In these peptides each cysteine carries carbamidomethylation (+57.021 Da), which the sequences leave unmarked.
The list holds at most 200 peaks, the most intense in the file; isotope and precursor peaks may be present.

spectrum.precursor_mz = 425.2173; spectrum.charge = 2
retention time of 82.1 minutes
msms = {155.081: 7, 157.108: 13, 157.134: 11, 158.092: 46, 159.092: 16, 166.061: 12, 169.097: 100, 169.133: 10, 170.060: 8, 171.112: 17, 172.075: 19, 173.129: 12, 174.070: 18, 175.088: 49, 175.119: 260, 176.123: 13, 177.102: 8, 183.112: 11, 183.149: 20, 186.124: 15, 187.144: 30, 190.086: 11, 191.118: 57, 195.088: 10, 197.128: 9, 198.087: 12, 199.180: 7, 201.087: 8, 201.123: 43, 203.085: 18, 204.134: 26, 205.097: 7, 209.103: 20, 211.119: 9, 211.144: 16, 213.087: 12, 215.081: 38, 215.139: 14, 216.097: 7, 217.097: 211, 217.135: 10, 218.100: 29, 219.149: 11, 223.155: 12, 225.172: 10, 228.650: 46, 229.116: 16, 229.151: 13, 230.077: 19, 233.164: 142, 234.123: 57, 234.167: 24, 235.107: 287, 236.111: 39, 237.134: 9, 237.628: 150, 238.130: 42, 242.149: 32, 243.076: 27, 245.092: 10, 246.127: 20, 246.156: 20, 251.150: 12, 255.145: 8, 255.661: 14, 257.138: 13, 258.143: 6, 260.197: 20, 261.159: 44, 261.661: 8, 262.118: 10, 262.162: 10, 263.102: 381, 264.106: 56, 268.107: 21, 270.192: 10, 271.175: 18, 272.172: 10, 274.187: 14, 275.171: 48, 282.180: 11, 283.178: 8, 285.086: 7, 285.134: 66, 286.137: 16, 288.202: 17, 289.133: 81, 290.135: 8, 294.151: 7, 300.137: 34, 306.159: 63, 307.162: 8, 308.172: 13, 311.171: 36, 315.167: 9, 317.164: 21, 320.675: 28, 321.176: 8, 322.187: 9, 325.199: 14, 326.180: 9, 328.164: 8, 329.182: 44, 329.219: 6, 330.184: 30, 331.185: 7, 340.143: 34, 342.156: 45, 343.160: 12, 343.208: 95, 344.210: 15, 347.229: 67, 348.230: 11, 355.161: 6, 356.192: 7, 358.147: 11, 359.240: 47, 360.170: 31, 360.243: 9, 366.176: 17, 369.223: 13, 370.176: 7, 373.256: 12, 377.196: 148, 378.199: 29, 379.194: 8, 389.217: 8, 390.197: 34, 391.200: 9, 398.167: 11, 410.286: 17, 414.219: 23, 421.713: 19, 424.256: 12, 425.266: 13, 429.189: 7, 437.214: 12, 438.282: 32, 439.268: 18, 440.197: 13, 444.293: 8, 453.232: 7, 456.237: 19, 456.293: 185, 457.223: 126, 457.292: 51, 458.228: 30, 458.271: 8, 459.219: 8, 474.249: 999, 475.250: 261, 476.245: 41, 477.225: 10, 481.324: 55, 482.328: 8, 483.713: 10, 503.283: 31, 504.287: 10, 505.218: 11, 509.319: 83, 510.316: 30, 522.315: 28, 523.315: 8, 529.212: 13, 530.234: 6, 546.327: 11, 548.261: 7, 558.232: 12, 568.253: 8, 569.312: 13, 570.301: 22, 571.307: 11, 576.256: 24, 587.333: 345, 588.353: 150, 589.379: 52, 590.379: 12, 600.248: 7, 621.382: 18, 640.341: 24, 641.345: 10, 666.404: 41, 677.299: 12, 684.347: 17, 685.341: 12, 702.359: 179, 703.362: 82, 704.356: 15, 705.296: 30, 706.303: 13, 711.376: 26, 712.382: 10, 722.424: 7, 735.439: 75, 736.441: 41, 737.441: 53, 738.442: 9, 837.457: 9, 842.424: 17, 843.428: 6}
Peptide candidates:
  FDLPAMR - 99%
Formula: C38H60N10O10S; Monoisotopic mass: 848.4215 Da; Intensity explained: 52%; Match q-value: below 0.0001; Organism: Ruegeria pomeroyi; Measured neutral mass: 848.420 Da; Order not fixed by the main ion series: none
Assignments: y(4) (474.249), b(2) (263.102), y(5) (587.333), a(2) (235.107), y(4)+i (475.250), y(1) (175.119), y(6) (702.359), y(4)^2 (237.628), y(3) (377.196), y(4)-17 (457.223), internal PA (169.097), y(6)+i (703.362), y(2)-17 (289.133), y(2) (306.159), b(2)+i (264.106), internal AM-28 (175.088), y(1)-17 (158.092), y(4)^2+i (238.130), a(2)+i (236.111), internal PAM (300.137), y(3)-17 (360.170), y(4)-17+i (458.228), y(3)+i (378.199), y(5)-17 (570.301), internal LP-28 (183.149), y(4)-18 (456.237), internal AM (203.085), y(6)-18 (684.347), internal LP (211.144), y(4)-17^2 (229.116), y(1)+i (176.123), y(1)-18 (157.108), internal LPA (282.180), y(5)-17+i (571.307), b(2)-18 (245.092), y(2)-17+i (290.135), y(2)+i (307.162)
Probable co-eluting peptide: NFGIMAHIDAGK, charge 3, m/z 425.22; its peaks: y(2) (204.134), b(2) (262.118), y(3) (275.171), y(4) (390.197), y(5) (503.283), y(6) (640.341), y(7) (711.376)

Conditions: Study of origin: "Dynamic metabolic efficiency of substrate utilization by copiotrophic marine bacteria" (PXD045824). The study's record names Alteromonas macleodii and Ruegeria pomeroyi DSS-3. Experimental condition: strain: DSS-3; material: cells; medium: glucose + acetate. The proteins had been digested by trypsin. Mass spectrometer: Orbitrap Fusion.